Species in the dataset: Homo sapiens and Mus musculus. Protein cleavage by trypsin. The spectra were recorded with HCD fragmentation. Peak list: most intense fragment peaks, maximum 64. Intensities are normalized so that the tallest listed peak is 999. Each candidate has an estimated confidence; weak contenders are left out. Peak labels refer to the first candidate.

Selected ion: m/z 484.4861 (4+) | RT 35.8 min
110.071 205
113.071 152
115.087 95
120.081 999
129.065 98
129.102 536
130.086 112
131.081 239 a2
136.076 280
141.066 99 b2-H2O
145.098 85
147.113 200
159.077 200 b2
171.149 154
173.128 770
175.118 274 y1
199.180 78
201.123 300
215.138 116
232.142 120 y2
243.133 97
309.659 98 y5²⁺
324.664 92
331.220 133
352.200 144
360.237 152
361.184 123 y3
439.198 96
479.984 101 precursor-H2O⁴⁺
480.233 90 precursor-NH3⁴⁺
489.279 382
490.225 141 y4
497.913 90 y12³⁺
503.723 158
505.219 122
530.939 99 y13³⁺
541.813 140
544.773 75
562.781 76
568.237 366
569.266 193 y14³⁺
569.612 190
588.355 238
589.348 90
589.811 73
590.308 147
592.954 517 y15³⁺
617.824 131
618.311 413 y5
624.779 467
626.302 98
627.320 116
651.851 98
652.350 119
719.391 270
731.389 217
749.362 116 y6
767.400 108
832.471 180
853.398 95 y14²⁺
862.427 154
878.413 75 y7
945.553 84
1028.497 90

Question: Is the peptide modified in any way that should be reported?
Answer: Nope.

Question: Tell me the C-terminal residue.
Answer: Arginine, symbol R.

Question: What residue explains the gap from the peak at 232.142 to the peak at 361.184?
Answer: The gap is 129.042, which matches glutamate (E), residue mass 129.043.

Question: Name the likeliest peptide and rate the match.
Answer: GTADVTRDLQEMKEEGR [99%]
Probable second peptide in the scan: FGYHIIMVEGRK (3+, m/z 483.93): y1 147.113, y3 360.237, y4 489.279, b4 505.219, y6 719.391, b6 731.389, y7 832.471, b7 862.427, y8 945.553